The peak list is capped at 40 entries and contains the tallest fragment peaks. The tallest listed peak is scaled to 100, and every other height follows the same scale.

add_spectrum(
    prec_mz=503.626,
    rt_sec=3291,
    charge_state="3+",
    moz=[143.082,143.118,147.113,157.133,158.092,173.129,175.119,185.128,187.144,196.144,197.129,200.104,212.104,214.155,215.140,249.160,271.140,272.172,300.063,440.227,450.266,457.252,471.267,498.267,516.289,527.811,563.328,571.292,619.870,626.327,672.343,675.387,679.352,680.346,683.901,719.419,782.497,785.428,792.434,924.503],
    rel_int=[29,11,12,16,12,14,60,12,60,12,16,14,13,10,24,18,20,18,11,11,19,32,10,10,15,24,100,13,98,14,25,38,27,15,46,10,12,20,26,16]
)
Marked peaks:
y1+	175.119
y4+	457.252
y5+	571.292
y6+	672.343
y7+	785.428
y8++	471.267
y9++	527.811
y10++	563.328
y11++	619.870
y12++	683.901
y13++	719.419
b2+	143.082
b3+	271.140
y1-NH3+	158.092
y4-NH3+	440.227
y8-NH3+	924.503
y12-NH3++	675.387
LA-CO internal	157.133
LA internal	185.128
IT-CO internal	187.144
IT-H2O internal	197.129
AQ internal	200.104
NP internal	212.104
IT internal	215.140
Ranking:
1) AAQLAIRITNPNAR, probability 99%
Calculated mass: 1507.8583 Da; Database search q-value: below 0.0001; Precursor neutral mass: 1507.856 Da

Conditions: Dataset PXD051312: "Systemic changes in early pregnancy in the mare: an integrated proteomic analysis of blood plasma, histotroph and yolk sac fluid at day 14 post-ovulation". Sample origin: Equus caballus. Peptides were produced with trypsin as the protease. Fragmentation mode: HCD.